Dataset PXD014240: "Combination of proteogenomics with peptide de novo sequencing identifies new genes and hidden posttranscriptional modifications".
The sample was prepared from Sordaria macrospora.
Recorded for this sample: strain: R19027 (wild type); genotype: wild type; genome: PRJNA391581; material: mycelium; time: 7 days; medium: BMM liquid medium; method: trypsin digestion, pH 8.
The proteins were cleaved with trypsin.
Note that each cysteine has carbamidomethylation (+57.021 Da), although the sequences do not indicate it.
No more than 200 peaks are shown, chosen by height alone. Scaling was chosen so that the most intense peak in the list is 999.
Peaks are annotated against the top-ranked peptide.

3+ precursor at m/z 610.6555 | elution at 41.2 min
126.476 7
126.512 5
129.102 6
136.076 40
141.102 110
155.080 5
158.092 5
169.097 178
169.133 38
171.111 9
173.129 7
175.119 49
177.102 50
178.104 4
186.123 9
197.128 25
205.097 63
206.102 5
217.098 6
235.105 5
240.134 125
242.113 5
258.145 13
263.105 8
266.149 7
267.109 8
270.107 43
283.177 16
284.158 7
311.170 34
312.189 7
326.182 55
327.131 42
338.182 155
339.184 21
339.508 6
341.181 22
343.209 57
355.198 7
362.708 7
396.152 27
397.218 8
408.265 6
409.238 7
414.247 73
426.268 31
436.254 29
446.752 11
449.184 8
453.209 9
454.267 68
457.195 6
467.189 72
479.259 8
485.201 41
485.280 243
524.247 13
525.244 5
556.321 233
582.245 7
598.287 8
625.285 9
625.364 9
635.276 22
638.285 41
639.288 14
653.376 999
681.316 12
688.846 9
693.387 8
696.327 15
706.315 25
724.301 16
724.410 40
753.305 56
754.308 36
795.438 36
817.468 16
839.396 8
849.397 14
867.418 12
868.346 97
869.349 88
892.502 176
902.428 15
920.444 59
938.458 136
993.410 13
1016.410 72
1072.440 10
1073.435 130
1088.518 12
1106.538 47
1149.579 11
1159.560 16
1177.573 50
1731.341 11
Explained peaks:
internal AP-28: 141.102
internal PG: 155.080
y1-17: 158.092
internal AP: 169.097
internal PV-28: 169.133
b2: 171.111
y1: 175.119
internal PV: 197.128
b3-18: 240.134
internal GSP: 242.113
b3: 258.145
internal SPV-18: 266.149
internal PGD: 270.107
internal SPV: 284.158
internal APAA: 311.170
y3-17: 326.182
internal PGDG: 327.131
internal GSPV: 341.181
y3: 343.209
b4: 355.198
y8^2+: 362.708
y4-17: 397.218
y4: 414.247
a5: 426.268
b5-18: 436.254
y10^2+: 446.752
b5: 454.267
internal PAAPAA: 479.259
internal PGDGSA: 485.201
y5: 485.280
y6: 556.321
y7: 653.376
y16^2+: 688.846
y8: 724.410
y9: 795.438
b10-18: 849.397
b10: 867.418
y10: 892.502
b11-18: 920.444
b11: 938.458
b13-18: 1088.518
b13: 1106.538
b14-18: 1159.560
b14: 1177.573
Call: LGSPVPGDGSAPAAPAAAPAR, 99%
Formula: C79H128N24O26 | Intensity explained: 71% | From protein: UBX domain-containing protein 1 (SMACR_03176, A0A8S8ZYP6) | Position in protein: 307-327 | Taxon: Sordaria macrospora | Order not shown by the fragments: L1-G2, P6-S10, P19-A20
Likely co-fragmented peptide: FGFDDNADYR, 2+, precursor 610.25. Ions: b2 205.097, y2 338.182, y3 453.209, b4 467.189, y4 524.247, y5 638.285, y7 868.346, y9 1072.440